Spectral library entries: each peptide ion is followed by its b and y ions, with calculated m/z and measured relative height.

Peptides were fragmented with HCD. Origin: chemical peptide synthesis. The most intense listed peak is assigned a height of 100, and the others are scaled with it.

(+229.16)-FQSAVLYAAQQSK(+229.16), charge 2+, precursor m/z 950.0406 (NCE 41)
376.28,"45" "y1"
377.24,"55" "b1"
463.31,"34" "y2"
505.30,"49" "b2"
591.37,"24" "y3"
592.33,"62" "b3"
663.37,"100" "b4"
719.42,"16" "y4"
762.43,"91" "b5"
790.46,"20" "y5"
861.50,"17" "y6"
875.52,"58" "b6"
1024.56,"13" "y7"
1038.58,"19" "b7"
1109.62,"13" "b8"
1137.65,"8" "y8"
1180.66,"5" "b9"
1236.71,"3" "y9"
1307.75,"1" "y10"
1308.71,"1" "b10"
1394.78,"2" "y11"

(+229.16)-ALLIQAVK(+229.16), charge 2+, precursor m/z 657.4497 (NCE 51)
301.21,"100" "b1"
376.28,"21" "y1"
414.29,"80" "b2"
475.34,"7" "y2"
527.38,"42" "b3"
546.38,"6" "y3"
640.46,"9" "b4"
674.44,"2" "y4"
768.52,"4" "b5"

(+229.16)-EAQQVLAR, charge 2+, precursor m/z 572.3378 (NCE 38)
175.12,"100" "y1"
246.16,"13" "y2"
359.21,"37" "b1"
430.25,"29" "b2"
458.31,"8" "y4"
558.31,"52" "b3"
586.37,"11" "y5"
686.37,"100" "b4"
714.43,"10" "y6"
785.44,"97" "b5"
898.52,"25" "b6"
969.56,"15" "b7"

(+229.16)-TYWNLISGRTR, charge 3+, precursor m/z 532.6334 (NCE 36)
175.12,"32" "y1"
276.17,"7" "y2"
288.66,"11" "y5++"
331.22,"16" "b1"
345.21,"11" "y6++"
401.75,"5" "y7++"
458.77,"5" "y8++"
489.29,"10" "y4"
494.28,"65" "b2"
551.81,"8" "y9++"
576.32,"53" "y5"
633.34,"11" "y10++"
660.87,"4" "b9++"
680.36,"36" "b3"
689.41,"26" "y6"
711.39,"11" "b10++"
794.40,"100" "b4"
802.49,"5" "y7"
907.49,"32" "b5"
916.53,"5" "y8"

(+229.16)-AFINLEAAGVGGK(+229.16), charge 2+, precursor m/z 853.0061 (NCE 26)
301.21,"36" "b1"
376.28,"12" "y1"
433.30,"15" "y2"
448.28,"43" "b2"
490.32,"67" "y3"
561.36,"48" "b3"
589.39,"13" "y4"
646.41,"60" "y5"
675.40,"35" "b4"
717.45,"36" "y6"
788.49,"98" "b5"
917.53,"100" "b6"
988.57,"35" "b7"
1030.61,"21" "y9"
1059.60,"43" "b8"
1116.63,"17" "b9"
1144.65,"47" "y10"
1215.69,"38" "b10"
1257.74,"25" "y11"
1272.71,"8" "b11"
1329.74,"5" "b12"
1404.80,"25" "y12"

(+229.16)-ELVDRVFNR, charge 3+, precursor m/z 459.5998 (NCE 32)
175.12,"37" "y1"
289.16,"11" "y2"
346.20,"100" "y5++"
359.21,"39" "b1"
403.72,"3" "y6++"
421.75,"43" "b5++"
436.23,"52" "y3"
453.25,"5" "y7++"
471.28,"18" "b6++"
472.30,"80" "b2"
509.79,"31" "y8++"
535.30,"56" "y4"
544.82,"26" "b7++"
571.37,"35" "b3"
601.84,"56" "b8++"
686.39,"76" "b4"